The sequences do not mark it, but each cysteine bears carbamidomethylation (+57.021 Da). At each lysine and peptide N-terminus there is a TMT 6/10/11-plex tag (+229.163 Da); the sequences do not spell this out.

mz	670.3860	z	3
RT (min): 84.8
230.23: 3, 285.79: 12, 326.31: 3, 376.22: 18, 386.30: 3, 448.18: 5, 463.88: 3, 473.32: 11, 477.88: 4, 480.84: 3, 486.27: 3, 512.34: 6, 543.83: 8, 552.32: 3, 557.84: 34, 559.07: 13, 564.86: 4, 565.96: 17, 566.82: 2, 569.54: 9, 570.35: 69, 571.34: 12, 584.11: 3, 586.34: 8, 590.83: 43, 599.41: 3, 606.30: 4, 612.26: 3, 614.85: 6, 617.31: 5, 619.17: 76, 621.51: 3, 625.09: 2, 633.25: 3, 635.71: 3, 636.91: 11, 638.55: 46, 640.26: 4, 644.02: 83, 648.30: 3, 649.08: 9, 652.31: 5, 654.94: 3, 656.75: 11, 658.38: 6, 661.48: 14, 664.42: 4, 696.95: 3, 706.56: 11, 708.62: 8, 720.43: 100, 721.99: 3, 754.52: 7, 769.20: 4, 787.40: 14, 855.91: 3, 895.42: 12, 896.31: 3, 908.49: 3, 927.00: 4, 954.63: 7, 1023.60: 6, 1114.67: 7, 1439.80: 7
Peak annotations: y1 376.22 | y2 473.32 | y3 570.35 | y3²⁺ 285.79 | y6 895.42 | b1 386.30 | b7 954.63 | b7²⁺ 477.88 | b8 1114.67 | b8²⁺ 557.84 | b9²⁺ 606.30 | b11 1439.80 | b11²⁺ 720.43 | y3-H2O 552.32 | y4-NH3 652.31 | b5-H2O 706.56 | y3+i 571.34 | y6+i 896.31
Leading candidate: RPLGAMVCPEVPPK
Match confidence: 0.99
Molecular formula: C84[13C]8H155N21[15N]2O22S2; Theoretical neutral mass: 2008.1368 Da; Error: -0.3 ppm; Share of listed intensity explained: 40%; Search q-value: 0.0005; Source protein: VWFA domain-containing protein (PAPYR_6482, A0ABQ8UMG1); Location: 268-281; Residues whose order the peaks leave open: P2-V7, E10-V11

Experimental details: The sample is from Paratrimastix pyriformis. Sample details: material: cells; tmt channels: differential centrifugation subcellular fractions (LOPIT). The peptides come from proteins digested with trypsin. The spectra come from Orbitrap Fusion, and fragmentation was by CID. MS2 resolution: low (0.5 m/z tolerance).